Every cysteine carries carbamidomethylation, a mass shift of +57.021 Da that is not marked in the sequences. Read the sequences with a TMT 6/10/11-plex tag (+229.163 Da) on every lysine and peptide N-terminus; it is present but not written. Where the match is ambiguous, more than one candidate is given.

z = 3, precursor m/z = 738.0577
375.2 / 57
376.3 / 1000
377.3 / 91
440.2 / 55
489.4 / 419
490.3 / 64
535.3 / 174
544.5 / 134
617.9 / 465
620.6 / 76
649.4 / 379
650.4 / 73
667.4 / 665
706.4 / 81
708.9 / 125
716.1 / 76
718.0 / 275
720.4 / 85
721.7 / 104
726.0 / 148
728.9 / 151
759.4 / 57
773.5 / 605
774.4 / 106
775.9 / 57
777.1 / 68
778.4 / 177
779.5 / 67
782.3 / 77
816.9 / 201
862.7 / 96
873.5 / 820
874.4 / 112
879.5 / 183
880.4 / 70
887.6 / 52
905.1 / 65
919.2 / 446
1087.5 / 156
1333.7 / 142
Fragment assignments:
376.3  y1
377.3  y1+i
440.2  y5^2
489.4  y2
490.3  y2+i
535.3  b8-18^2
544.5  b8^2
617.9  b9^2
649.4  y3
650.4  y3+i
667.4  b10^2
708.9  b11-18^2
718.0  b11^2
759.4  b5
773.5  b12-18^2
778.4  y4
779.5  y4+i
782.3  b12^2
862.7  b13^2
879.5  y5
880.4  y5+i
887.6  b6
919.2  b14^2
1087.5  b8
1333.7  b10
First choice: AEEEAQSLFVTECIK
Confidence: 99%
Next best: -
Modified residues: only the fixed ones | Share of listed intensity explained: 73% | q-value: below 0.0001 | Protein match: Dedicator of cytokinesis protein 9 (DOCK9, Q9BZ29) | Location: 101-115 | Species: Homo sapiens | Precursor neutral mass: 2211.151 Da

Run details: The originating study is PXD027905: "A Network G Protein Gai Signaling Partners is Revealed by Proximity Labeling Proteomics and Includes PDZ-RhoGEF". The sample was taken from Homo sapiens. Digestion of the proteins employed trypsin. Acquired on Orbitrap Fusion with CID. Low-resolution MS/MS; allow 0.5 m/z on fragment masses.